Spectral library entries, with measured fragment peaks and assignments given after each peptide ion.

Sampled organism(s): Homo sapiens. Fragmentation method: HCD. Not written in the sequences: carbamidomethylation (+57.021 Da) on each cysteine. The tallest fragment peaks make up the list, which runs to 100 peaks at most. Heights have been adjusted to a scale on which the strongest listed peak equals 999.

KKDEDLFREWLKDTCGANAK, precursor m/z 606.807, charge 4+
101.072 75
102.056 42 Imm-E
104.054 164
110.072 72
120.081 245 Imm-F
129.103 999 b2^2+
130.087 140 y1-17
133.043 19 Imm-C(cam)
136.076 230
147.113 208 y1
157.134 100
173.130 32
175.119 75
178.054 41
185.129 66
185.166 43
186.123 22
188.074 19
197.129 32
199.181 46
200.104 51
201.124 44 y2-17
207.113 143
213.160 34
215.140 48
217.082 35
218.150 37 y2
219.150 83
233.096 112
233.166 37
235.108 63
239.096 48
243.134 42
247.144 37
248.161 37
259.093 32
261.092 68
270.182 48
278.154 42
313.189 43
439.262 31
460.254 45 y5
482.729 31 y9^2+
537.790 30
538.932 39
539.272 43 y10^2+
568.632 58 b13^3+
569.284 48
592.296 57
594.339 27
598.309 36
602.304 49 b14^3+
602.550 212 prec-17^4+
602.719 22
602.801 244 prec-17^4+ 13C
620.280 44 y6
634.320 49
674.338 48 b10^2+
676.340 39
677.335 33
685.339 31
696.320 44
696.835 39 y12^2+
707.862 45
708.363 49
715.395 41
717.669 31
719.363 32
721.327 46 y7
723.345 137 y18^3+
730.891 81 b11^2+
731.386 93 b11^2+ 13C
752.874 65
760.036 33 b19^3+
760.370 64 b19^3+ 13C
766.040 153 y19^3+
779.918 74
788.392 61
791.894 38
792.401 50
804.886 29
807.894 36
808.395 70
816.898 51
836.352 67 y8
844.433 85
848.409 73 y14^2+
851.407 27
852.422 87
872.467 85
892.421 65
893.414 32
961.498 78
962.480 47 y16^2+
965.505 24
966.499 92
1000.515 35
1074.588 56
1083.556 37
1084.540 47
Posterior probability: 0.99

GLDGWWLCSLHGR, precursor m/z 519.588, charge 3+
101.072 47
102.056 20
104.053 55
110.072 35 Imm-H
120.081 247
129.103 109
130.066 58
132.081 40
133.043 33 Imm-C(cam)
133.087 33
136.076 77
143.118 999 a2
147.113 37
159.092 538 Imm-W
167.056 76
170.061 26
171.113 401 b2
173.129 32 int. SL-28
175.090 23
175.119 72 y1
187.087 50
187.108 20
187.144 107
197.129 32
199.181 45
201.124 55 int. SL
203.085 20
214.098 26
215.139 57
216.114 29 int. GW-28
219.150 19
229.119 30 int. LD
232.141 138 y2
233.165 102
239.095 21
244.109 46 int. GW
249.160 23
255.150 28
261.160 89
272.176 89 int. WL-28
284.198 25
286.141 45 b3
296.197 19
299.062 194
300.172 24 int. WL
313.130 19
316.151 26
344.978 28
345.173 23 int. WW-28
353.218 33
355.071 24
359.030 45
359.136 121 int. DGW
365.177 71 y6^2+
369.200 100 y3
373.170 21 int. WW
390.212 36
415.038 38
416.155 26
419.762 29
421.720 59 y7^2+
429.091 21
429.235 30
430.187 21 int. GWW
482.286 37 y4
495.179 21
501.247 29 a5
506.246 103 y8-17^2+
514.760 123 y8^2+
529.239 19 b5
542.319 23
543.334 20
545.212 38 int. DGWW
553.274 113
566.219 46
568.215 35
569.317 129 y5
591.866 107
607.798 29 y9^2+
636.313 49 y10^2+
648.407 27
648.906 37
664.883 20
665.385 21
666.356 46
684.813 20 y11-18^2+
686.458 39
693.821 71 y11^2+
694.332 51
695.283 21
729.347 336 y6
753.391 124
763.445 28
838.519 36
842.433 247 y7
866.477 72
867.477 87
899.365 21
900.365 30
1028.510 142 y8
Posterior probability: 0.99

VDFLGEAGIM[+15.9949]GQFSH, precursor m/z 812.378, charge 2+
100.522 65
111.503 67
111.589 62
120.081 999 Imm-F
123.080 97
137.095 60
156.077 109 y1
166.536 55
205.774 62
215.103 219 b2
226.081 68
230.115 59
233.166 117
243.110 79 y2
268.077 64
362.171 581 b3
390.175 97 y3
440.593 113
575.257 125 y5
658.285 97
722.293 219 y6
727.402 68
828.403 70 y8-64
892.394 279 y8
963.430 355 y9
1068.815 71
1149.492 383 y11
1205.956 72
Posterior probability: 0.99

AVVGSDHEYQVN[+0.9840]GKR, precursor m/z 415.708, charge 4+
110.071 99 Imm-H
129.102 122 int. VG-28
130.915 24
136.075 82 Imm-Y
143.118 999 a2
148.138 23
157.096 80 int. VG
164.193 26
164.399 24
171.112 254 b2
171.149 138
173.092 40
175.118 315 y1
177.624 23
180.621 123 y3^2+
183.112 43
229.128 26
235.245 23
238.133 71 y4^2+
240.133 40
249.097 26 int. HE-18
262.283 23
267.107 58 int. HE
270.143 25
287.668 41 y5^2+
331.131 141
340.123 60 int. SDH
342.691 25
343.183 35 y6-17^2+
353.643 29
356.165 24
358.154 26
360.235 558 y3
369.150 103
380.665 35
382.134 40 int. DHE
397.145 141 int. GSDH
403.176 41
409.156 38
429.507 24
452.233 24
457.247 46 y4-18
458.232 76 y4-17
458.509 27
458.689 41
464.215 84 y12^3+
469.168 25 int. SDHE
475.261 598 y4
483.964 27
488.097 24
496.211 39
497.750 25 y8^2+
498.191 78
505.641 24
508.175 43
526.188 245
543.274 45
544.275 54
557.764 42 y9-17^2+
559.313 47
566.280 143 y9^2+
574.329 313 y5
623.788 63 y10^2+
625.253 85
631.226 33
658.298 45 y11-18^2+
658.789 24 y11-17^2+
661.250 65
667.307 83 y11^2+
678.294 51
685.354 38
686.813 122 y12-18^2+
687.307 137 y12-17^2+
688.265 26
689.252 154
695.819 568 y12^2+
702.389 100 y6
706.272 73
736.345 32 y13-18^2+
747.357 36
768.366 25
788.311 66
805.339 48
817.308 125
830.406 45 prec^2+
865.450 290 y7
898.368 30
903.112 24
916.380 91
994.495 216 y8
995.480 65
1013.384 36
1031.388 24
1165.484 25
1167.785 23
1277.421 24
1325.332 24
1367.221 26
1387.276 27
1537.499 24
Posterior probability: 0.99

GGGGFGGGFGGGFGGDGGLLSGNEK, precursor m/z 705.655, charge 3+
101.071 93
102.055 42 Imm-E
104.053 24
115.050 50 b2
120.081 999 Imm-F
127.050 59 int. SG-18
129.102 68 y1-18
136.076 325
137.116 61
143.118 73 int. GL-28
144.080 77
145.061 42 int. SG
147.113 52 y1
155.127 59
157.134 25
171.092 25
171.112 42 int. GL
172.072 40 b3
173.056 39 int. GD
173.128 38 int. LS-28
177.102 69
185.128 110
185.164 48
187.108 150
201.123 68 int. LS
207.112 43
215.103 120
215.139 66
217.097 61
227.174 39 int. LL
229.094 60 b4
229.154 671
230.077 82 int. GGD
235.107 70
242.149 38
243.133 130
258.146 24 y2-18
274.118 50
276.155 48 y2
291.145 74
311.135 45
316.186 213
319.138 40 int. GGGF
324.171 38 y6^2+
328.186 37
330.160 43
331.138 60
348.166 140 a5
372.190 87 y3-18
376.157 99 b5
388.155 43
390.201 116 y3
405.190 63 a6
415.170 46 b6-18
431.230 24
433.180 56 b6
441.213 43
447.219 196 y4
459.225 84
472.193 54 b7-18
477.235 123
487.253 47
495.247 47 y10^2+
529.214 48 b8-18
534.251 527 y5
552.261 67
609.274 40
619.254 24
647.336 515 y6
649.332 46
672.339 110
676.280 81 b9-18
694.293 46 b9
707.379 55
733.302 53 b10-18
739.405 67
760.419 110 y7
775.364 42
793.380 39
817.441 157 y8
835.401 137
838.470 44
847.346 128 b12-18
861.389 44 y20-18^2+
865.356 94 b12
874.460 124 y9
884.418 42
896.488 26
906.437 115
977.487 43
989.490 100 y10
994.396 56
995.425 41
997.504 42
1027.505 46
1028.508 49 y11-18
1046.506 108 y11
1053.500 86
1103.530 126 y12
1355.545 54 b18
Posterior probability: 0.99